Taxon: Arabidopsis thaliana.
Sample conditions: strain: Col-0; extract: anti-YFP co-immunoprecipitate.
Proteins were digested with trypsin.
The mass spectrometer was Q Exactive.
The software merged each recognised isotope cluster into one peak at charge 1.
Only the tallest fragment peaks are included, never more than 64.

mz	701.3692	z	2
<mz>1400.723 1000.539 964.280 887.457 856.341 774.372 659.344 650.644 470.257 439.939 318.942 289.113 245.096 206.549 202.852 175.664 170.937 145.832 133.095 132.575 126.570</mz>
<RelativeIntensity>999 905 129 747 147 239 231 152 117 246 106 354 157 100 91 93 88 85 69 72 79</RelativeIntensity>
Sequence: SSNILLDGNLEAR
Assignment confidence: good, 90%
Close rivals: nothing close
PTMs: none
Elemental formula: C58H100N18O22
Theoretical neutral mass: 1400.7260 Da
Precursor error: -1.5 ppm
Explained intensity: 48%
Bond coverage: 5 of 12
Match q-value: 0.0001
Observed mass: 1400.724 Da
Peak annotations: 659.344 = y6, 774.372 = y7, 887.457 = y8, 1000.539 = y9, 289.113 = b3